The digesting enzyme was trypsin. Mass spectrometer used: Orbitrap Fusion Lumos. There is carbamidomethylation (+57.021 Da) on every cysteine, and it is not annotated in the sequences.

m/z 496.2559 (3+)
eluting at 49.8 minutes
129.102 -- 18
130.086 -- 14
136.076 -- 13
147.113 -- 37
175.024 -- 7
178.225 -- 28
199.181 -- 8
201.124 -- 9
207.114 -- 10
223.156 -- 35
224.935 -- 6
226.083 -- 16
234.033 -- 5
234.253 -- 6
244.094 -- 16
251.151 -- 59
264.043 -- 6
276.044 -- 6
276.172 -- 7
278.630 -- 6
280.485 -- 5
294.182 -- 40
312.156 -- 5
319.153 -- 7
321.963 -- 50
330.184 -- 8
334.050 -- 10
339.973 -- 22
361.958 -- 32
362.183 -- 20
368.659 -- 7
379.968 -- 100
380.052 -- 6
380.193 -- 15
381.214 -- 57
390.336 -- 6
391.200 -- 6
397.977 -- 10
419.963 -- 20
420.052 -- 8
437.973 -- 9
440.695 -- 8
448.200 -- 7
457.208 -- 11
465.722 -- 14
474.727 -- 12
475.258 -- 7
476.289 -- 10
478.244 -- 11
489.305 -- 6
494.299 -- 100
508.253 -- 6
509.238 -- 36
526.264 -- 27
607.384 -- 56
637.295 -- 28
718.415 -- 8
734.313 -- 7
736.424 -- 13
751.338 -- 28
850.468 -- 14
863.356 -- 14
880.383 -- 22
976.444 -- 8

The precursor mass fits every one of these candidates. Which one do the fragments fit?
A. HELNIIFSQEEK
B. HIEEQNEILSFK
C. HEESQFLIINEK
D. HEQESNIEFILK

Chosen: B (HIEEQNEILSFK). Ion types: b and y; matched: 2 for A, 15 for B, 1 for C and 1 for D.

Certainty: confident, 99%
Ion assignments:
m/z 129.102: y1-H2O
m/z 130.086: y1-NH3
m/z 147.113: y1
m/z 201.124: internal LS
m/z 223.156: a2
m/z 226.083: internal NE-H2O
m/z 244.094: internal NE
m/z 251.151: b2
m/z 276.172: y2-H2O
m/z 294.182: y2
m/z 319.153: b5++
m/z 362.183: b3-H2O
m/z 380.193: b3
m/z 381.214: y3
m/z 440.695: b7++
m/z 476.289: y4-H2O
m/z 494.299: y4
m/z 509.238: b4
m/z 607.384: y5
m/z 637.295: b5
m/z 718.415: y6-H2O
m/z 734.313: b6-NH3
m/z 736.424: y6
m/z 751.338: b6
m/z 850.468: y7
m/z 863.356: b7-NH3
m/z 880.383: b7
m/z 976.444: b8-NH3